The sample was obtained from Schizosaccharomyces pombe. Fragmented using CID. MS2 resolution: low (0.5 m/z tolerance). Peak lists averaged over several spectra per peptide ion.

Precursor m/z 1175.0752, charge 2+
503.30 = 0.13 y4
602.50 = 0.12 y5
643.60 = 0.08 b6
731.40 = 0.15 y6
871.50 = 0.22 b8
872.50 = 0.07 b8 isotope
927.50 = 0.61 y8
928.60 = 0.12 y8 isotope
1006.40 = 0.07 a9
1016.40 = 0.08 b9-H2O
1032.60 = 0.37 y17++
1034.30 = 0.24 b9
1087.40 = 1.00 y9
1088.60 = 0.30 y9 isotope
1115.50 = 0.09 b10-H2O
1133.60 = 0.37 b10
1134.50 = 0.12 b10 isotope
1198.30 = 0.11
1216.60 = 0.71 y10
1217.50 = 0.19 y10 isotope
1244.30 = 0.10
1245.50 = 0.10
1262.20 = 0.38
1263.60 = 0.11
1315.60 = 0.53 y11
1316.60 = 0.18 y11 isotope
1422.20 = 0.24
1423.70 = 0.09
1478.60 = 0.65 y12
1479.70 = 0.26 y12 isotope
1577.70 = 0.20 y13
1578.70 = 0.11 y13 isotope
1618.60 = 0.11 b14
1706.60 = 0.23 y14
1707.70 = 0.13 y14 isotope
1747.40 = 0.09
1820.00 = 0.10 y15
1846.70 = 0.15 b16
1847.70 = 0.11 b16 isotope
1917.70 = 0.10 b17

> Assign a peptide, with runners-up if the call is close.
DGLPFIEVYVEC[Carbamidomethyl]PVEVAEQR
Estimated confidence: 99%
Other candidates: none close

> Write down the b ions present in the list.
b6, b8, b9, b10, b14, b16 and b17.